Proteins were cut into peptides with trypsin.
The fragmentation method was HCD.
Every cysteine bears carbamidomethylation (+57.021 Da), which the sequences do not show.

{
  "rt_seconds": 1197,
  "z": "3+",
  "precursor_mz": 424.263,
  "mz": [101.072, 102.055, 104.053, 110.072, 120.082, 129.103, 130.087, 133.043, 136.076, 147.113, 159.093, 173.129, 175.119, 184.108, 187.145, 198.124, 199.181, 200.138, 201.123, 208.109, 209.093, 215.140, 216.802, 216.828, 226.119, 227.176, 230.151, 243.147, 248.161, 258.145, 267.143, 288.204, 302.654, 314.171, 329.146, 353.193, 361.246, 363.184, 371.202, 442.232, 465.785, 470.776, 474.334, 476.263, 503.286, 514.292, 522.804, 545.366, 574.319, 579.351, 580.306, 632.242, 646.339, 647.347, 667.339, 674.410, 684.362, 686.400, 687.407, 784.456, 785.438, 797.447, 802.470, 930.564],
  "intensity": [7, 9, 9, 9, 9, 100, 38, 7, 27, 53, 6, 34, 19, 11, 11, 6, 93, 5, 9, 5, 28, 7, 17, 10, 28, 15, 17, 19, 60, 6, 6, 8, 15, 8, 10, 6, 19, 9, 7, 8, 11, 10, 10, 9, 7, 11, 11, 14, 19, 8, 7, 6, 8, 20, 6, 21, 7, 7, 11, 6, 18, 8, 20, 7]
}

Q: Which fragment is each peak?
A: 147.113 (y1 +K) | 248.161 (y2 +T) | 361.246 (y3 +I) | 474.334 (y4 +L) | 545.366 (y5 +A) | 674.410 (y6 +E) | 802.470 (y7 +Q) | 930.564 (y8 +K) | 465.785 (y8(2+)) | 522.804 (y9(2+) +N) | 579.351 (y10(2+) +I) | 227.176 (b2 +LI) | 797.447 (b7) | 129.103 (y1-H2O) | 130.087 (y1-NH3) | 230.151 (y2-H2O) | 784.456 (y7-H2O) | 785.438 (y7-NH3) | 514.292 (y9-NH3(2+)) | 199.181 (a2) | 187.145 (internal-IT-CO) | 215.140 (internal-IT) | 243.147 (internal-NK) | 314.171 (internal-EAL) | 329.146 (internal-QEA) | 371.202 (internal-NKQ) | 442.232 (internal-QEAL) | 101.072 (Imm-Q) | 102.055 (Imm-E)

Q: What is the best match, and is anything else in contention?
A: LINKQEALITK
ID confidence: 0.99
Lower-ranked matches: none in contention